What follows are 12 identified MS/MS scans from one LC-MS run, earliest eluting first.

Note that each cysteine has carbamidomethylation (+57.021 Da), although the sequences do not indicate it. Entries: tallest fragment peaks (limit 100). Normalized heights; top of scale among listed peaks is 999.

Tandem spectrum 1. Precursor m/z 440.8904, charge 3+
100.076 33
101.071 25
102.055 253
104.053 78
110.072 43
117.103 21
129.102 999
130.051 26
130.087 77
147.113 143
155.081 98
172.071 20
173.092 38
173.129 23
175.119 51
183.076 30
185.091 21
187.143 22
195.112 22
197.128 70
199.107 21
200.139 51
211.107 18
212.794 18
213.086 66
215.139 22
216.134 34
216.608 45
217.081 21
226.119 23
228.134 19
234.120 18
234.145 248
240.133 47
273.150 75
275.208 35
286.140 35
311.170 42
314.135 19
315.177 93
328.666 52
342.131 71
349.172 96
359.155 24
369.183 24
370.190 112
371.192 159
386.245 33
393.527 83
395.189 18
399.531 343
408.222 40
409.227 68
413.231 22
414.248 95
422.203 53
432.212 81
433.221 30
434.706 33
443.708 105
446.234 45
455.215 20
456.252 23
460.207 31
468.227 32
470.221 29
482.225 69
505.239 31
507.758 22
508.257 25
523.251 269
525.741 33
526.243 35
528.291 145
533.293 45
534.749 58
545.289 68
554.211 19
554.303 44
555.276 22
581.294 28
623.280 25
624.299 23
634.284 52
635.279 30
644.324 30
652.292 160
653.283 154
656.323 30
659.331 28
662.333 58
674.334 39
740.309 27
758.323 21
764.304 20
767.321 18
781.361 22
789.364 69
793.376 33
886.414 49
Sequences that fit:
#1 RSAVNMEEEKK (prob. 0.90)
Calculated monoisotopic mass: 1319.6503 Da | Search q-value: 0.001 | Neutral mass: 1319.649 Da
Ion assignments: 102.055 [imm E] | 104.053 [imm M] | 129.102 [y1-H2O] | 130.087 [y1-NH3] | 147.113 [y1] | 275.208 [y2] | 315.177 [b3] | 414.248 [b4] | 528.291 [b5] | 533.293 [y4] | 644.324 [y5-H2O] | 659.331 [b6] | 662.333 [y5] | 793.376 [y6]

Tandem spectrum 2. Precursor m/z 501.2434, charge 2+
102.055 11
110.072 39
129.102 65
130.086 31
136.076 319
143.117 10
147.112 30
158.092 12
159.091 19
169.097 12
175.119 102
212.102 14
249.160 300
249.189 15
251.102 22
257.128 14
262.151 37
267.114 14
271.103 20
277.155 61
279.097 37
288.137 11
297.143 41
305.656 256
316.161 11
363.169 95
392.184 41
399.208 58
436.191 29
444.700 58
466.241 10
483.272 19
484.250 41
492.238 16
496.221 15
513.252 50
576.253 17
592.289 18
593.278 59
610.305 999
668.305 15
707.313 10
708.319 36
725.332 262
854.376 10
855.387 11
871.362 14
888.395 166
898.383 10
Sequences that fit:
#1 IYDPNHSR (prob. 0.99)
Calculated monoisotopic mass: 1000.4726 Da | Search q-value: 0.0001 | Neutral mass: 1000.472 Da
Ion assignments: 110.072 [imm H] | 136.076 [imm Y] | 158.092 [y1-NH3] | 175.119 [y1] | 212.102 [internal-PN] | 249.160 [a2] | 251.102 [internal-YD-CO] | 257.128 [y4^2] | 262.151 [y2] | 277.155 [b2] | 279.097 [internal-YD] | 297.143 [y5-NH3^2] | 305.656 [y5^2] | 363.169 [y6^2] | 392.184 [b3] | 399.208 [y3] | 436.191 [y7-NH3^2] | 444.700 [y7^2] | 492.238 [precursor-H2O^2] | 496.221 [y4-NH3] | 513.252 [y4] | 592.289 [y5-H2O] | 593.278 [y5-NH3] | 610.305 [y5] | 725.332 [y6] | 871.362 [y7-NH3] | 888.395 [y7]

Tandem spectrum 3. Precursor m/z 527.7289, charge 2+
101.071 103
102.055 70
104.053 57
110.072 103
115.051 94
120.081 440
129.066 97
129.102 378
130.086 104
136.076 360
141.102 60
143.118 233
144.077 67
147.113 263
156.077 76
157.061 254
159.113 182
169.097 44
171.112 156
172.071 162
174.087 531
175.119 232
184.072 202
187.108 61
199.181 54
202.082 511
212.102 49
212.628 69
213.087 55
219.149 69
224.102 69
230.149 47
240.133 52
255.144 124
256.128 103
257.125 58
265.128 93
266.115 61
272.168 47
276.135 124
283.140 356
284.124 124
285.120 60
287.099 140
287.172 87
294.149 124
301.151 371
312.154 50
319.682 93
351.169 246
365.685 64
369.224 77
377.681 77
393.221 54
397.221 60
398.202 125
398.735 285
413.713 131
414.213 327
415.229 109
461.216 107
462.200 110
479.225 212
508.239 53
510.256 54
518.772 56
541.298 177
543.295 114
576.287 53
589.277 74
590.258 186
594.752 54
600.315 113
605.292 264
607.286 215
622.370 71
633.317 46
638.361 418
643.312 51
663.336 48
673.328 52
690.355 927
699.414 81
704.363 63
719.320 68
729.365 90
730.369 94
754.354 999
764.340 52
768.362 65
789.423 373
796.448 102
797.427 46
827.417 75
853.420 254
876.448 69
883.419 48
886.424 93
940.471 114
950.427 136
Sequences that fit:
#1 NGDYPDVM[Oxidation]K (prob. 0.90)
Calculated monoisotopic mass: 1053.4437 Da | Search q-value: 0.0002 | Neutral mass: 1053.443 Da
Ion assignments: 104.053 [imm M] | 129.102 [y1-H2O] | 130.086 [y1-NH3] | 136.076 [imm Y] | 144.077 [a2] | 147.113 [y1] | 172.071 [b2] | 230.149 [y2-CH4SO] | 276.135 [y2-H2O] | 287.099 [b3] | 294.149 [y2] | 393.221 [y3] | 462.200 [y8-NH3^2] | 508.239 [y4] | 541.298 [y5-CH4SO] | 605.292 [y5] | 704.363 [y6-CH4SO] | 768.362 [y6]
Another precursor seems to contribute: NSVFQQGM[Oxidation]K/2 at m/z 527.75, with 202.082 [b2] | 301.151 [b3] | 351.169 [y3] | 479.225 [y4] | 607.286 [y5] | 754.354 [y6] | 853.420 [y7]

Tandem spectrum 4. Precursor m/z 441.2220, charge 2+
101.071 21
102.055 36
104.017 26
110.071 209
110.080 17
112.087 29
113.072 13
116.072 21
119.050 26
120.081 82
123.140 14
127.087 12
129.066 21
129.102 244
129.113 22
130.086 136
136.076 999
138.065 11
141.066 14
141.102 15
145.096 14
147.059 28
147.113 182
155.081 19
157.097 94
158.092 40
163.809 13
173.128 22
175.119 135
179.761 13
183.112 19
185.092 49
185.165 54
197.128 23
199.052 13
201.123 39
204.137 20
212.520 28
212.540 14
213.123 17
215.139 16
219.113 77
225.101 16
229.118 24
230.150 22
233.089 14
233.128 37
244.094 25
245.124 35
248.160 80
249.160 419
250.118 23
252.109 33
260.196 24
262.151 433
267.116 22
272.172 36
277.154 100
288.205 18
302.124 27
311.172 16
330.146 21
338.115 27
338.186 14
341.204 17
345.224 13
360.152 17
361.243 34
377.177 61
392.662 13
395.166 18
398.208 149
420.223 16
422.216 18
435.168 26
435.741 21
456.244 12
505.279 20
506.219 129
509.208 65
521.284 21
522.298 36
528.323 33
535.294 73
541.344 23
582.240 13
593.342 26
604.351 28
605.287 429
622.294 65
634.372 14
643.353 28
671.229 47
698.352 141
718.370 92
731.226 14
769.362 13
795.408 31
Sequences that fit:
#1 YLVEDSR (prob. 0.99)
Calculated monoisotopic mass: 880.4290 Da | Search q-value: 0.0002 | Neutral mass: 880.429 Da
Ion assignments: 102.055 [imm E] | 112.087 [imm R-NH3] | 129.113 [imm R] | 136.076 [imm Y] | 158.092 [y1-NH3] | 175.119 [y1] | 201.123 [internal-VE-CO] | 229.118 [internal-VE] | 245.124 [y2-NH3] | 249.160 [a2] | 262.151 [y2] | 277.154 [b2] | 360.152 [y3-NH3] | 377.177 [y3] | 506.219 [y4] | 605.287 [y5] | 718.370 [y6]

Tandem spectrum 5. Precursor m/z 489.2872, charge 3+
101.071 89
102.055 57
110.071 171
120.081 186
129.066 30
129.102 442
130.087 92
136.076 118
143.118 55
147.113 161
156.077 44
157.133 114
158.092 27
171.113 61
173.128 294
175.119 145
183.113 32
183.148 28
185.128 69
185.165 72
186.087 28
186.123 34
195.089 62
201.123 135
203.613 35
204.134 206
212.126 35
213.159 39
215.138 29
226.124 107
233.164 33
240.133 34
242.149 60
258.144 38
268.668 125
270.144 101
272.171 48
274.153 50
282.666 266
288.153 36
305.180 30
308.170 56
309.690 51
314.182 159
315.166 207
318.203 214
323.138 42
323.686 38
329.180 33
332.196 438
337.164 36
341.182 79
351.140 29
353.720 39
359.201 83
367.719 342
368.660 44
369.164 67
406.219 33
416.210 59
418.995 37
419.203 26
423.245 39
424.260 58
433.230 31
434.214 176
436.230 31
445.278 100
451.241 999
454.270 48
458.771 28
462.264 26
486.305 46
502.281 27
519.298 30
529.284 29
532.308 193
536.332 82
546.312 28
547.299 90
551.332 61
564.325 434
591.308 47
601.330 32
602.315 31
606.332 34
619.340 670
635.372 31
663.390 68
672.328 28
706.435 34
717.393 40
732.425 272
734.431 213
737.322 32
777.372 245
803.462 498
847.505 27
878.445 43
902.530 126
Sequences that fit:
#1 KQGHIVAISSIQGK (prob. 0.99)
Calculated monoisotopic mass: 1464.8413 Da | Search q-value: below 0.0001 | Neutral mass: 1464.840 Da
Ion assignments: 101.071 [imm Q] | 110.071 [imm H] | 120.081 [b2-H2O^2] | 129.102 [y1-H2O] | 130.087 [y1-NH3] | 143.118 [internal-VA-CO] | 147.113 [y1] | 157.133 [internal-AI-CO] | 158.092 [internal-QG-CO] | 171.113 [internal-VA] | 173.128 [internal-IS-CO] | 183.113 [internal-IS-H2O] | 185.128 [internal-AI] | 185.165 [internal-IV-CO] | 186.087 [internal-QG] | 186.123 [y2-H2O] | 195.089 [internal-GH] | 201.123 [internal-IS] | 204.134 [y2] | 213.159 [internal-IV] | 226.124 [b4^2] | 240.133 [b2-NH3] | 242.149 [internal-IQ] | 258.144 [y5-NH3^2] | 270.144 [internal-ISS-H2O] | 274.153 [b5-NH3^2] | 282.666 [b5^2] | 288.153 [internal-ISS] | 308.170 [internal-GHI] | 314.182 [b3] | 315.166 [y3-NH3] | 323.686 [b6-NH3^2] | 329.180 [internal-SIQ] | 332.196 [y3] | 359.201 [b7-NH3^2] | 367.719 [b7^2] | 423.245 [a4] | 424.260 [b8^2] | 433.230 [b4-H2O] | 434.214 [b4-NH3] | 436.230 [internal-QGHI] | 445.278 [y4] | 451.241 [b4] | 458.771 [b9-H2O^2] | 532.308 [y5] | 536.332 [a5] | 546.312 [b5-H2O] | 547.299 [b5-NH3] | 564.325 [b5] | 601.330 [y6-H2O] | 602.315 [y6-NH3] | 619.340 [y6] | 663.390 [b6] | 706.435 [a7] | 732.425 [y7] | 734.431 [b7] | 803.462 [y8] | 902.530 [y9]

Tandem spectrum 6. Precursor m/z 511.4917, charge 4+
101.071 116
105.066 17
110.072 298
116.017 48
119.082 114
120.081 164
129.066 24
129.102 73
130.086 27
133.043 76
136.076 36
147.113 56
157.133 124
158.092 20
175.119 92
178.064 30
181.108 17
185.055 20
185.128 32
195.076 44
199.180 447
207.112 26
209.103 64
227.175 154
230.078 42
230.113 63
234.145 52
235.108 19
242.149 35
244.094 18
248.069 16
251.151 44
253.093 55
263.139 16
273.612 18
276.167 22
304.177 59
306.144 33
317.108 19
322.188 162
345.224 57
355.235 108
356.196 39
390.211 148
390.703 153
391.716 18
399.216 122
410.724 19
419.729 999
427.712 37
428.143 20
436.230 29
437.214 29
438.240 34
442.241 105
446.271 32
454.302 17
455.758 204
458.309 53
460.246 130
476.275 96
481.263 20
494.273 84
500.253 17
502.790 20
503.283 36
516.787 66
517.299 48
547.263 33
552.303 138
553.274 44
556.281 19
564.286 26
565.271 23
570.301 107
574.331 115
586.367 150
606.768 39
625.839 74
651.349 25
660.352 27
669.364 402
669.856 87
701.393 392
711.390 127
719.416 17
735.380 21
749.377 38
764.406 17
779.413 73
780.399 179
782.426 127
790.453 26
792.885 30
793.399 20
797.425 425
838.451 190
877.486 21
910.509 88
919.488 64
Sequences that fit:
#1 TQDNSCSFALHAHGAAVTR (prob. 0.99)
Calculated monoisotopic mass: 2041.9388 Da | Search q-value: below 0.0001 | Neutral mass: 2041.938 Da
Ion assignments: 101.071 [imm Q] | 110.072 [imm H] | 120.081 [imm F] | 133.043 [imm C(cam)] | 158.092 [y1-NH3] | 175.119 [y1] | 230.113 [b2] | 242.149 [internal-AAV] | 276.167 [y2] | 306.144 [internal-SFA] | 317.108 [internal-DNS] | 356.196 [y7^2] | 391.716 [y8^2] | 446.271 [y4] | 460.246 [y9^2] | 516.787 [y10^2] | 552.303 [y11^2] | 574.331 [y6] | 625.839 [y12^2] | 660.352 [y13-H2O^2] | 669.364 [y13^2] | 711.390 [y7] | 749.377 [y14^2] | 764.406 [y8-H2O] | 782.426 [y8] | 792.885 [y15^2] | 919.488 [y9]
Another precursor seems to contribute: ALHDQLGLR/2 at m/z 511.79, with 185.128 [b2] | 322.188 [b3] | 345.224 [y3] | 437.214 [b4] | 458.309 [y4] | 565.271 [b5] | 586.367 [y5] | 701.393 [y6] | 735.380 [b7] | 838.451 [y7]

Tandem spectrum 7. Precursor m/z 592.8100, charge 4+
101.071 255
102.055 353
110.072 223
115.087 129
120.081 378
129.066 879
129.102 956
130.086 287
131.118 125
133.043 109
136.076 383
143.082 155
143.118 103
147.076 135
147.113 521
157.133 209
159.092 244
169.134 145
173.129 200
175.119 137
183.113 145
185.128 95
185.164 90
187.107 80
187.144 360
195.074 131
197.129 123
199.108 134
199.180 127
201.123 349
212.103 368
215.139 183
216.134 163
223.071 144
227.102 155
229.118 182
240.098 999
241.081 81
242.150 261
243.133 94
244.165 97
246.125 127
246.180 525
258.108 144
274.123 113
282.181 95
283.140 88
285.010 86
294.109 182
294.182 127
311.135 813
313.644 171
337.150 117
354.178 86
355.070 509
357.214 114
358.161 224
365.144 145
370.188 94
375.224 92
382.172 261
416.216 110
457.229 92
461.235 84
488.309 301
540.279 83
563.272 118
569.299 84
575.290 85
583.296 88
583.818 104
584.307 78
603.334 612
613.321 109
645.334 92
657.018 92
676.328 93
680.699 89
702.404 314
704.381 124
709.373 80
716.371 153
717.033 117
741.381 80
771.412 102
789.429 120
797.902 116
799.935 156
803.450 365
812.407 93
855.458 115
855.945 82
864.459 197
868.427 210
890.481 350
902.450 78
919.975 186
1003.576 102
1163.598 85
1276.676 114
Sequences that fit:
#1 EQAALQEGHKLCLSTVDLEVK (prob. 0.99)
Calculated monoisotopic mass: 2367.2104 Da | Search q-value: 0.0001 | Neutral mass: 2367.211 Da
Ion assignments: 101.071 [imm Q] | 102.055 [a1] | 110.072 [imm H] | 129.102 [y1-H2O] | 130.086 [y1-NH3] | 133.043 [imm C(cam)] | 147.113 [y1] | 240.098 [b2-H2O] | 241.081 [b2-NH3] | 246.180 [y2] | 258.108 [b2] | 311.135 [b3-H2O] | 357.214 [y3-H2O] | 358.161 [internal-DLE] | 375.224 [y3] | 382.172 [b4-H2O] | 457.229 [internal-VDLE] | 488.309 [y4] | 603.334 [y5] | 657.018 [y17^3] | 680.699 [y18^3] | 702.404 [y6] | 704.381 [y19^3] | 741.381 [b20^3] | 771.412 [y13^2] | 799.935 [y14^2] | 803.450 [y7] | 855.458 [y15-H2O^2] | 855.945 [y15-NH3^2] | 864.459 [y15^2] | 890.481 [y8] | 919.975 [y16-NH3^2] | 1003.576 [y9] | 1163.598 [y10] | 1276.676 [y11]

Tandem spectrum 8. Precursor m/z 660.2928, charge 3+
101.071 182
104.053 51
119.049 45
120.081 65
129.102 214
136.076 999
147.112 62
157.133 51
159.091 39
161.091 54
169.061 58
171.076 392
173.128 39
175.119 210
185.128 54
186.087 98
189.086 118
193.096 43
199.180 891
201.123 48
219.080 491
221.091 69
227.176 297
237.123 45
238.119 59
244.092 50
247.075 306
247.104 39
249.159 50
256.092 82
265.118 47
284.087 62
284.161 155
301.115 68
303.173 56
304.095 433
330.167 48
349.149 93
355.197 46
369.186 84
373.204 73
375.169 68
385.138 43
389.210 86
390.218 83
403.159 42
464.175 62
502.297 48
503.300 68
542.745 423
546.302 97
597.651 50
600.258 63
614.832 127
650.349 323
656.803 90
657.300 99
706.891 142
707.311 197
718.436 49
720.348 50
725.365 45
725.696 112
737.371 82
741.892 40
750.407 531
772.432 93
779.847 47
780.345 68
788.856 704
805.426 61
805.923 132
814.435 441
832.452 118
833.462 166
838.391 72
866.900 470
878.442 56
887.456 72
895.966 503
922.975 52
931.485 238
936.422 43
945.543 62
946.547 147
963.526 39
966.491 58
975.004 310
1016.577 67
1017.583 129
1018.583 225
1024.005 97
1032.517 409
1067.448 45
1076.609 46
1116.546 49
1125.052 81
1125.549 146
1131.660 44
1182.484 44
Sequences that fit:
#1 DMGVYTLDMTDENYRR (prob. 0.99)
Calculated monoisotopic mass: 1977.8561 Da | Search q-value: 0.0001 | Neutral mass: 1977.857 Da
Ion assignments: 104.053 [imm M] | 136.076 [imm Y] | 175.119 [y1] | 219.080 [a2] | 247.075 [b2] | 304.095 [b3] | 330.167 [internal-TLD] | 369.186 [y5^2] | 375.169 [a4] | 403.159 [b4] | 542.745 [y8^2] | 600.258 [y9^2] | 656.803 [y10^2] | 657.300 [y10^2 iso1] | 720.348 [y5-NH3] | 737.371 [y5] | 779.847 [y12-H2O^2] | 780.345 [y12-H2O^2 iso1] | 788.856 [y12^2] | 838.391 [y13^2] | 866.900 [y14^2] | 936.422 [y7-NH3] | 1067.448 [y8-NH3] | 1182.484 [y9-NH3]

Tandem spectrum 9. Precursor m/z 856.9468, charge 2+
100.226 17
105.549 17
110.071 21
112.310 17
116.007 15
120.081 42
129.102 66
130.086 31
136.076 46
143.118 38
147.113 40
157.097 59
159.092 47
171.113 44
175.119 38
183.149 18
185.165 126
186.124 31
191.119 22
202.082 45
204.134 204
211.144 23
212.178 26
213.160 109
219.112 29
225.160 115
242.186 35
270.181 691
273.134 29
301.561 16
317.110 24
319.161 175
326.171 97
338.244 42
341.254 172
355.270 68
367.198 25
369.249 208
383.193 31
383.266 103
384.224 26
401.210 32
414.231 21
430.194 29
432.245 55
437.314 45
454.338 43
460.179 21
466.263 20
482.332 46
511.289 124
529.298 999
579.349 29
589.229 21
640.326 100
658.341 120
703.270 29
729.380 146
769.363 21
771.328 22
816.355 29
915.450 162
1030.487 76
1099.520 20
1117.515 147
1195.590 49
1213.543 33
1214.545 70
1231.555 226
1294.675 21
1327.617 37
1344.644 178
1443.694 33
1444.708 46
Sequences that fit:
#1 VGIVLNSDWAEPLDGK (prob. 0.99)
Calculated monoisotopic mass: 1711.8781 Da | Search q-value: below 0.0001 | Neutral mass: 1711.879 Da
Ion assignments: 129.102 [a2] | 130.086 [y1-NH3] | 143.118 [internal-GI-CO] | 147.113 [y1] | 157.097 [b2] | 159.092 [imm W] | 171.113 [internal-GI] | 183.149 [internal-PL-CO] | 185.165 [internal-IV-CO] | 186.124 [y2-H2O] | 202.082 [internal-NS] | 204.134 [y2] | 211.144 [internal-PL] | 213.160 [internal-IV] | 242.186 [a3] | 270.181 [b3] | 317.110 [internal-NSD] | 319.161 [y3] | 326.171 [internal-PLD] | 341.254 [a4] | 369.249 [b4] | 383.193 [internal-PLDG] | 383.266 [internal-GIVL] | 414.231 [y4-H2O] | 430.194 [internal-LNSD] | 432.245 [y4] | 454.338 [a5] | 460.179 [internal-SDWA] | 482.332 [b5] | 511.289 [y5-H2O] | 529.298 [y5] | 579.349 [b6-NH3] | 640.326 [y6-H2O] | 658.341 [y6] | 729.380 [y7] | 915.450 [y8] | 1030.487 [y9] | 1117.515 [y10] | 1213.543 [y11-H2O] | 1231.555 [y11] | 1327.617 [y12-NH3] | 1344.644 [y12]

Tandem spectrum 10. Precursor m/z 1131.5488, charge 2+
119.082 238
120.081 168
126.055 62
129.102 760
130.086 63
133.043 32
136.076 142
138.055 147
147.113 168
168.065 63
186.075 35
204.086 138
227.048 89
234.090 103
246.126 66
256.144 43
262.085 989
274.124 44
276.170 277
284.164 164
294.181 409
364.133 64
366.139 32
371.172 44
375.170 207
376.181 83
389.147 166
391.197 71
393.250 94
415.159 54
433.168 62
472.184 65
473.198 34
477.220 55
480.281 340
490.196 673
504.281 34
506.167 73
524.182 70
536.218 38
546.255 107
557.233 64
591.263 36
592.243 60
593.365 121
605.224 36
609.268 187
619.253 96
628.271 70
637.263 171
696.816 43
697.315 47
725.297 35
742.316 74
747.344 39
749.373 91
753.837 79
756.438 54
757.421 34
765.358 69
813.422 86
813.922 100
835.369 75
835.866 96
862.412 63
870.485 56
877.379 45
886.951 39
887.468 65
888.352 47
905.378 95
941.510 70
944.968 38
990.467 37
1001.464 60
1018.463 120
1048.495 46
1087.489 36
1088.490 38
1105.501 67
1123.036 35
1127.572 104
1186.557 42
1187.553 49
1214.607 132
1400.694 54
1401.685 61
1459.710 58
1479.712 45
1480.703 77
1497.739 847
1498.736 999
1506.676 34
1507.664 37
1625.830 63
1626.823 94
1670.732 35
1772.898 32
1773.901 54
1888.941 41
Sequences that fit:
#1 TCIDFKPWSGEANYISVFK (prob. 0.99)
Calculated monoisotopic mass: 2261.0827 Da | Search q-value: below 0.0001 | Neutral mass: 2261.083 Da
Ion assignments: 120.081 [imm F] | 129.102 [y1-H2O] | 130.086 [y1-NH3] | 133.043 [imm C(cam)] | 136.076 [imm Y] | 147.113 [y1] | 234.090 [a2] | 246.126 [internal-CI-CO] | 262.085 [b2] | 274.124 [internal-CI] | 276.170 [y2-H2O] | 294.181 [y2] | 371.172 [internal-PWS] | 375.170 [b3] | 389.147 [internal-CID] | 391.197 [internal-DFK] | 393.250 [y3] | 472.184 [b4-H2O] | 480.281 [y4] | 490.196 [b4] | 504.281 [internal-IDFK] | 536.218 [internal-CIDF] | 557.233 [internal-PWSGE] | 593.365 [y5] | 609.268 [a5] | 619.253 [b5-H2O] | 628.271 [internal-PWSGEA] | 637.263 [b5] | 696.816 [b12^2] | 697.315 [b12^2 iso1] | 747.344 [b6-H2O] | 749.373 [y13^2] | 753.837 [b13^2] | 765.358 [b6] | 813.422 [y14^2] | 813.922 [y14^2 iso1] | 835.369 [b14^2] | 835.866 [b14^2 iso1] | 862.412 [b7] | 886.951 [y15^2] | 941.510 [y8] | 1048.495 [b8] | 1123.036 [precursor-NH3^2] | 1127.572 [y10] | 1214.607 [y11] | 1400.694 [y12] | 1401.685 [y12 iso1] | 1480.703 [y13-NH3] | 1497.739 [y13] | 1498.736 [y13 iso1] | 1506.676 [b13] | 1625.830 [y14] | 1626.823 [y14 iso1] | 1772.898 [y15] | 1773.901 [y15 iso1]

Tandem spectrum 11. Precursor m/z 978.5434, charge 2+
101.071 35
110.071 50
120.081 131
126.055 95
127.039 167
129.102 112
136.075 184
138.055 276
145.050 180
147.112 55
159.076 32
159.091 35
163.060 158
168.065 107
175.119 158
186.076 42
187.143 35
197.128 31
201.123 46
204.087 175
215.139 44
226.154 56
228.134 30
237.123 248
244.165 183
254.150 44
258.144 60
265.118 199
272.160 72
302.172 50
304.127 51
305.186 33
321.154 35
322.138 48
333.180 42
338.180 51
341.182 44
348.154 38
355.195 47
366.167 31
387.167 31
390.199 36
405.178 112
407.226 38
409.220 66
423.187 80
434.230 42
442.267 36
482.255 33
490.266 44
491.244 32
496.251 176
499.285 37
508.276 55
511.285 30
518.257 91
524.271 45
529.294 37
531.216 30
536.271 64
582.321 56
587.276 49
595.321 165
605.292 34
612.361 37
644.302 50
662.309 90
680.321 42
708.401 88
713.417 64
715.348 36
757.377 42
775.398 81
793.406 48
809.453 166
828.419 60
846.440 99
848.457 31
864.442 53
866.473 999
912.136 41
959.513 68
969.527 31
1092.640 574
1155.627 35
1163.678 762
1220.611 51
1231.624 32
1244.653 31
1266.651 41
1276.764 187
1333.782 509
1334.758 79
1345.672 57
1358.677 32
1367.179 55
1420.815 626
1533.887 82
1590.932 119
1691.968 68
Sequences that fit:
#1 TYTGLSGLALLGTIVSAYR (prob. 0.99)
Calculated monoisotopic mass: 1955.0728 Da | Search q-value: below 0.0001 | Neutral mass: 1955.072 Da
Ion assignments: 136.075 [imm Y] | 159.076 [internal-TG] | 175.119 [y1] | 187.143 [internal-TI-CO] | 197.128 [internal-TI-H2O] | 201.123 [internal-LS] | 215.139 [internal-TI] | 237.123 [a2] | 254.150 [internal-TGL-H2O] | 258.144 [internal-GLS] | 265.118 [b2] | 272.160 [internal-TGL] | 304.127 [internal-YTG-H2O] | 321.154 [y2-NH3] | 322.138 [internal-YTG] | 338.180 [y2] | 348.154 [b3-H2O] | 366.167 [b3] | 405.178 [b4-H2O] | 409.220 [y3] | 423.187 [b4] | 496.251 [y4] | 508.276 [a5] | 518.257 [b5-H2O] | 536.271 [b5] | 595.321 [y5] | 605.292 [b6-H2O] | 662.309 [b7-H2O] | 680.321 [b7] | 708.401 [y6] | 775.398 [b8-H2O] | 793.406 [b8] | 809.453 [y7] | 846.440 [b9-H2O] | 848.457 [y8-H2O] | 864.442 [b9] | 866.473 [y8] | 959.513 [b10-H2O] | 969.527 [precursor-H2O^2] | 1092.640 [y10] | 1163.678 [y11] | 1276.764 [y12] | 1333.782 [y13] | 1420.815 [y14] | 1533.887 [y15] | 1590.932 [y16] | 1691.968 [y17]

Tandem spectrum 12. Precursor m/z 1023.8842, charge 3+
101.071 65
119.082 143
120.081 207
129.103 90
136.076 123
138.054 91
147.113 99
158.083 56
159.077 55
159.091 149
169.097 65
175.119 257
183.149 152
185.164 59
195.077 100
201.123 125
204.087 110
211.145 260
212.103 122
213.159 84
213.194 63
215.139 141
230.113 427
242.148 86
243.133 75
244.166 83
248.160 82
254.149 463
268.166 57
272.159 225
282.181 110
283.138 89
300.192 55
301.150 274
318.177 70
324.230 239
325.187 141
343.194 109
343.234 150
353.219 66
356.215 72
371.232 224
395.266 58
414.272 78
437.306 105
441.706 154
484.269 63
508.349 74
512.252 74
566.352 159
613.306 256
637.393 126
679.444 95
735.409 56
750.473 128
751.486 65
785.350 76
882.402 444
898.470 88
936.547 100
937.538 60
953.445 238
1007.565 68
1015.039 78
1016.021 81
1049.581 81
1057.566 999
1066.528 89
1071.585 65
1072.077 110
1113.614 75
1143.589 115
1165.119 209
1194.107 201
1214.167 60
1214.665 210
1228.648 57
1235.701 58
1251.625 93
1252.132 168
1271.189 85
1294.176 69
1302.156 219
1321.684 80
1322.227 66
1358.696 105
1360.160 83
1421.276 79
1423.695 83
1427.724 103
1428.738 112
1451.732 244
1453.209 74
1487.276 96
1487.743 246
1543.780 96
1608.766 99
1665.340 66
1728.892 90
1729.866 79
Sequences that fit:
#1 TQAQTIVSVLSTLSNVSLDTIYKEMVTK (prob. 0.90)
Calculated monoisotopic mass: 3068.6315 Da | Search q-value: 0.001 | Neutral mass: 3068.631 Da
Ion assignments: 101.071 [imm Q] | 129.103 [y1-H2O] | 136.076 [imm Y] | 147.113 [y1] | 212.103 [b2-H2O] | 230.113 [b2] | 248.160 [y2] | 283.138 [b3-H2O] | 301.150 [b3] | 512.252 [b5-H2O] | 735.409 [y6] | 898.470 [y7] | 1015.039 [y18^2] | 1071.585 [y19^2] | 1214.167 [y22^2] | 1427.724 [y12] | 1428.738 [y12 iso1]

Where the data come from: organism=Mus musculus. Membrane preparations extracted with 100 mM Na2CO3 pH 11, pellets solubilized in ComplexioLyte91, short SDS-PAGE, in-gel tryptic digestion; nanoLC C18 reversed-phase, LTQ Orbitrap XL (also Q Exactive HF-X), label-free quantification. Experimental condition: genotype: wild type; material: intestine; extract: integral membrane fraction (carbonate-extracted); time: adult. Proteolysis was carried out with trypsin.